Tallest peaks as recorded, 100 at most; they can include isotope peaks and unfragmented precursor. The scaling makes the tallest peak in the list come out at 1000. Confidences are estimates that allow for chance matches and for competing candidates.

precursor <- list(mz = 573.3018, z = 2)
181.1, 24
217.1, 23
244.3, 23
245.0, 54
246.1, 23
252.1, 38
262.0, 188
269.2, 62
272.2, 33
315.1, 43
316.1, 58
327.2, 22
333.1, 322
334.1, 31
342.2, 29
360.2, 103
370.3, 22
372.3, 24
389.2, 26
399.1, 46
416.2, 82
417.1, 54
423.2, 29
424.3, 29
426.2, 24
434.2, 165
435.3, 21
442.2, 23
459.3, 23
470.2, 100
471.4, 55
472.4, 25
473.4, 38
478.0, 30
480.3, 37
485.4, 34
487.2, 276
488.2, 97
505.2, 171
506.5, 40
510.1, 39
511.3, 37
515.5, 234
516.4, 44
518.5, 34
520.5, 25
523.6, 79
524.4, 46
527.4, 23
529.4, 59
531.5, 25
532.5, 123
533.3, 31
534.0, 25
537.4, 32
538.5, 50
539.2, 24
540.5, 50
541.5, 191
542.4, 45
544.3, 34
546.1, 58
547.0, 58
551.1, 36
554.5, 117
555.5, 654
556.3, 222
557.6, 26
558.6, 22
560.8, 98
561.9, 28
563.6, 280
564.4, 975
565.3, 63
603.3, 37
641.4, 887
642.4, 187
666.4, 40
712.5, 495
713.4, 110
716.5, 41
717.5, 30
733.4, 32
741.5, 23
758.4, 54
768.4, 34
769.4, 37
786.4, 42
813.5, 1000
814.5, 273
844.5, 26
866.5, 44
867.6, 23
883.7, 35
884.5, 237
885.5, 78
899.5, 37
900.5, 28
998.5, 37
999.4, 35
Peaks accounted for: 360.2 (y3 +NVK), 473.4 (y4 +I), 544.3 (y5 +A), 641.4 (y6 +P), 712.5 (y7 +A), 813.5 (y8 +T), 884.5 (y9 +A), 998.5 (y10 +N), 262.0 (b2 +M(ox)N), 333.1 (b3 +A), 434.2 (b4 +T), 505.2 (b5 +A), 786.4 (b8 +PAI), 342.2 (y3-H2O), 866.5 (y9-H2O), 245.0 (b2-NH3), 315.1 (b3-H2O), 316.1 (b3-NH3), 416.2 (b4-H2O), 487.2 (b5-H2O), 768.4 (b8-H2O), 769.4 (b8-NH3), 564.4 (precursor-H2O²⁺), 435.3 (b4 isotope), 488.2 (b5-H2O isotope), 642.4 (y6 isotope), 713.4 (y7 isotope), 814.5 (y8 isotope), 885.5 (y9 isotope)
Sequences that fit: {"M(ox)NATAPAINVK": "secure, 99%"}
Precursor error: -1.7 ppm | Cleavages seen: 8 of 10 | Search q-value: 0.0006 | Observed mass: 1144.589 Da | Order taken from the database: N9-K11

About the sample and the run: Proteins were subjected to digestion with trypsin. Fragmentation was carried out by CID, with LTQ Orbitrap Velos as the instrument. Fragment tolerance: 0.5 m/z.